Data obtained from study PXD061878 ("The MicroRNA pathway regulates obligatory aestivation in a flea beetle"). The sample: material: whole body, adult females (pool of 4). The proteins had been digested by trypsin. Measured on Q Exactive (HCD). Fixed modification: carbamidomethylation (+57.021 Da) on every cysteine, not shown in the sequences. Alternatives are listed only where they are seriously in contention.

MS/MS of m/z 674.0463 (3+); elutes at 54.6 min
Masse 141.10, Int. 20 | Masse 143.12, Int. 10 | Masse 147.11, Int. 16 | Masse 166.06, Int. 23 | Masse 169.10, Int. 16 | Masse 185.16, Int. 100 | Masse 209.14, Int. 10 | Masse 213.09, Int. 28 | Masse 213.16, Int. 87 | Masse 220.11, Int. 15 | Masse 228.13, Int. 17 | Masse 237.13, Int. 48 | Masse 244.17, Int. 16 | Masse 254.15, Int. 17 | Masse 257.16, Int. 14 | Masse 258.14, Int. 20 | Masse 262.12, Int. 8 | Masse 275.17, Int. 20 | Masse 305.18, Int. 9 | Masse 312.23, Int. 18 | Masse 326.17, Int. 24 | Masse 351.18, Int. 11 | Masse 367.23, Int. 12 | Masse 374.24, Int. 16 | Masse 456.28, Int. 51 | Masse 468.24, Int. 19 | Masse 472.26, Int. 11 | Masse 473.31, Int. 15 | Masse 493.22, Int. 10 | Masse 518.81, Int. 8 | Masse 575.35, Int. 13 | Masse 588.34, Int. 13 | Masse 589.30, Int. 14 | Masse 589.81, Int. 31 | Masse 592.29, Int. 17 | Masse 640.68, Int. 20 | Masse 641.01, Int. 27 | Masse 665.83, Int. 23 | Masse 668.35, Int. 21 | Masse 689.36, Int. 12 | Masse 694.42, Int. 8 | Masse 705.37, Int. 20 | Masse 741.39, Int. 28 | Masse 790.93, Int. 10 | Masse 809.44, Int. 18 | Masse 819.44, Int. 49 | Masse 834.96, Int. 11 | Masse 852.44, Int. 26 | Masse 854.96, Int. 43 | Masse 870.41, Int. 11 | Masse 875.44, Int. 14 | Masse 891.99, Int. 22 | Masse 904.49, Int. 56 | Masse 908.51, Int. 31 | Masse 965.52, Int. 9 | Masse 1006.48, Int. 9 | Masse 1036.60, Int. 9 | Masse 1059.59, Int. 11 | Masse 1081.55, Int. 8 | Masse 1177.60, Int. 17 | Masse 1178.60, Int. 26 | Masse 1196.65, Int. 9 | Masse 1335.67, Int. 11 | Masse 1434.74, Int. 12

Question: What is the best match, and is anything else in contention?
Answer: IVVAGVGVEHMQLVDVVQK (99%)

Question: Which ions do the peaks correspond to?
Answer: 147.11 = y1 +K | 275.17 = y2 +Q | 374.24 = y3 +V | 473.31 = y4 +V | 588.34 = y5 +D | 1059.59 = y9 | 1196.65 = y10 +H | 741.39 = y13(2+) +GVE | 790.93 = y14(2+) +V | 819.44 = y15(2+) +G | 854.96 = y16(2+) +A | 904.49 = y17(2+) +V | 213.16 = b2 +IV | 312.23 = b3 +V | 257.16 = y2-H2O | 258.14 = y2-NH3 | 456.28 = y4-NH3 | 185.16 = a2 | 228.13 = VQ internal | 472.26 = MQLV internal

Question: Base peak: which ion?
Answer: The peak at m/z 185.16 comes from a2, that is, the first 2 residues (IV), charge 1+, minus CO.

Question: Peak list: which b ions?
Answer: b2 and b3.

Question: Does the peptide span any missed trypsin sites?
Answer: It has none.